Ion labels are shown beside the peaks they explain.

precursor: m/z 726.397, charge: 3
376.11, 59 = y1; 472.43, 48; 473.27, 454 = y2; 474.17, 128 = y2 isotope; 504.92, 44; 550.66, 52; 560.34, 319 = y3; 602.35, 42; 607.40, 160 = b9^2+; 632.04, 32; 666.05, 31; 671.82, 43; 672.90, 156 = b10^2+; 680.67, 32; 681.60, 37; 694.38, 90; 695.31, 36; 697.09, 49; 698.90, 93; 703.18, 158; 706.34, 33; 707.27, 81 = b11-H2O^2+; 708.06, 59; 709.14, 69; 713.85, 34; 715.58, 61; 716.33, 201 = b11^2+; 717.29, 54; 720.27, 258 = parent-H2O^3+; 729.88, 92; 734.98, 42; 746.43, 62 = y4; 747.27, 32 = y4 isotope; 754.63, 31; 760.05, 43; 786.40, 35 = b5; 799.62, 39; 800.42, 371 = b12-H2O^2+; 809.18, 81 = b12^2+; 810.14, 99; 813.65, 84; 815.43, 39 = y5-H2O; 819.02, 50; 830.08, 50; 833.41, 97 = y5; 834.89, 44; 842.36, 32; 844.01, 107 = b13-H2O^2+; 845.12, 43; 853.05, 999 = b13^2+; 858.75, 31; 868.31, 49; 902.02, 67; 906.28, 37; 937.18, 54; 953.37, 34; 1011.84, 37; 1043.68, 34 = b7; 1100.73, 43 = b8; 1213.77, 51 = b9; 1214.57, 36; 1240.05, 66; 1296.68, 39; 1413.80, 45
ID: (tmt)-QLPAFQEGIMSWSPK(tmt) - 99%
PTMs: a TMT 6/10/11-plex tag on the N-terminus and a TMT 6/10/11-plex tag on K15
Calculated monoisotopic mass: 2176.1756 Da
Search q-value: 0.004

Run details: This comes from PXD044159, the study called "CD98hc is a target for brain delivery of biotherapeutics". Organism of origin: Homo sapiens. Digestion enzyme: trypsin. MS2 spectra: CID, acquired on Orbitrap Fusion. The fragment scans are low resolution (about ±0.5 m/z).